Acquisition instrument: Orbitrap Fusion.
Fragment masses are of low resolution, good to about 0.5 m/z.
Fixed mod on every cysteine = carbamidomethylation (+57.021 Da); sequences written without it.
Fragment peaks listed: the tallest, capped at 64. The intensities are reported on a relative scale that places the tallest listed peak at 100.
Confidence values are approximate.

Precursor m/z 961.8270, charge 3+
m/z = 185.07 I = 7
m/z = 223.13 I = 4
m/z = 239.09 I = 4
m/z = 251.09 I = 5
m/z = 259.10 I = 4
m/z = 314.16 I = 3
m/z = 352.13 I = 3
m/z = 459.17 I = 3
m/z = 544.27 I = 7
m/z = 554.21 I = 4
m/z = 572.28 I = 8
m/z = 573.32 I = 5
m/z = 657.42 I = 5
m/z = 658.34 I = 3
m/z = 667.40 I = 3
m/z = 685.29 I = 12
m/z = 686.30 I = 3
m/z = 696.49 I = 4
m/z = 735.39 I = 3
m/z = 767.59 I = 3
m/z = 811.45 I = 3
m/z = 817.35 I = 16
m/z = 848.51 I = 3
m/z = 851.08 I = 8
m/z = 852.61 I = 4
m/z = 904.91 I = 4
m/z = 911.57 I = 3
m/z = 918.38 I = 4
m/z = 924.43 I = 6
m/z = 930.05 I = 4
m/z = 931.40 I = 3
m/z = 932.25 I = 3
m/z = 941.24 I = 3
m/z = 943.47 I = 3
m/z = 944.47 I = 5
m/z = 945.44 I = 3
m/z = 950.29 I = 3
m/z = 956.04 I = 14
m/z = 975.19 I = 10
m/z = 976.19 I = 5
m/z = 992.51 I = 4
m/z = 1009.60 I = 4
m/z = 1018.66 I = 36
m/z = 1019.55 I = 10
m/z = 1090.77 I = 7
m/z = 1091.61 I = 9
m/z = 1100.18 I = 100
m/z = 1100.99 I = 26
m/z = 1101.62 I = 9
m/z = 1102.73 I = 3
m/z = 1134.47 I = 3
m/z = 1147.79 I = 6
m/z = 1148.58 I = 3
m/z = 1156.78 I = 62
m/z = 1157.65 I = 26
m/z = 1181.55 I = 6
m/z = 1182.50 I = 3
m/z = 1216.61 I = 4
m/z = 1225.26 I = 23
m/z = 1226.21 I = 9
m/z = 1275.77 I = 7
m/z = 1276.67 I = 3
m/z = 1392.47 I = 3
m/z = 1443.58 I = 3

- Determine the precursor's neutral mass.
  It is 2882.459 Da, since (m/z − 1.00728) × 3 gives that value.

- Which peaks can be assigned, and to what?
  y(1) +R(+10.01) 185.07, y(2) +E 314.16, y(3)²⁺ +Y 239.09, y(9) 1181.55, y(12)²⁺ +SVR(+10.01) 767.59, y(15)²⁺ +TQV 931.40, y(16)²⁺ +S 975.19, y(17)²⁺ +S 1018.66, y(18)²⁺ +Y 1100.18, y(19)²⁺ +L 1156.78, y(20)²⁺ +H 1225.26, y(21)²⁺ +T 1275.77, b(5) 572.28, b(6) +L 685.29, b(7) +Y 848.51, b(5)-H2O 554.21, y(13)²⁺ or y(20)³⁺ 817.35, parent-H2O³⁺ 956.04, b(6) 13C 686.30, y(9) 13C 1182.50

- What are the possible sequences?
  LGYTHLYSSTQVSVR(+10.01)PLQHTQYER(+10.01)
Est. probability: 99%

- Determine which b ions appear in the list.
  b5, b6 and b7.

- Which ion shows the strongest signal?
  m/z 1100.18 represents y(18)²⁺, namely the last 18 residues (YSSTQVSVRPLQHTQYER), charge 2+.

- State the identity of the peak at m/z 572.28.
  m/z 572.28, ion b(5), the first 5 residues (LGYTH), charge 1+.

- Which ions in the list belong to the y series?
  y1, y2, y3, y9, y12, y15, y16, y17, y18, y19, y20 and y21.